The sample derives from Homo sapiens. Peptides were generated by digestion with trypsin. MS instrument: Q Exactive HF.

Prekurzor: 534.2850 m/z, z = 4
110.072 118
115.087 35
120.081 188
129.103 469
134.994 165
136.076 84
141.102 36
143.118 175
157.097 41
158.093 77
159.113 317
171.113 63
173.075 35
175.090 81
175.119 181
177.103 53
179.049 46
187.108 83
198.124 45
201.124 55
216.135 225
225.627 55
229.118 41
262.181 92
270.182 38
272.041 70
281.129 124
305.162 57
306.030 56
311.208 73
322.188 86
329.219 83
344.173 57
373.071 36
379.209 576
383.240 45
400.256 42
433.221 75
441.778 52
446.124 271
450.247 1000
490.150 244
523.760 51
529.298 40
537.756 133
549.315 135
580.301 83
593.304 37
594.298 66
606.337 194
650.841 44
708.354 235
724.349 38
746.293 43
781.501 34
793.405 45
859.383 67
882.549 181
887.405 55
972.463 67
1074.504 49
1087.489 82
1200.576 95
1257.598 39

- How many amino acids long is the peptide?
  Residues: 19.

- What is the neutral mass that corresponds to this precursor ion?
  Mass (neutral) 2133.111 Da, computed as (m/z − 1.00728) × 4.

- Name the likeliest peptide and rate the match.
  SKIAEYMNHLIDIGVAGFR
Probability: 99%

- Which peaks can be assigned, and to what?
  y1 at 175.119 | y2 at 322.188 | y3 at 379.209 | y4 at 450.247 | y4^2 at 225.627 | y5 at 549.315 | y6 at 606.337 | b2 at 216.135 | b3 at 329.219 | b4 at 400.256 | b5 at 529.298 | b9 at 1074.504 | b9^2 at 537.756 | b10^2 at 594.298 | b11^2 at 650.841 | b12^2 at 708.354 | b14^2 at 793.405 | y1-NH3 at 158.093 | y2-NH3 at 305.162 | y4-NH3 at 433.221 | b2-H2O at 198.124 | b3-H2O at 311.208 | int(GV-CO) at 129.103 | int(IG-CO) at 143.118 | int(GV) at 157.097 | int(IG) at 171.113 | int(ID-CO) at 201.124 | int(ID) at 229.118 | int(IGV) at 270.182 | immonium H at 110.072 | immonium F at 120.081 | immonium Y at 136.076

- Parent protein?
  Pancreatic alpha-amylase (AMY2A, P04746), residues 192 to 210 (other genes whose proteins hold it: 2).

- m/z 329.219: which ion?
  The peak at m/z 329.219 is assigned to b3, which represents the first 3 residues (SKI), charge 1+.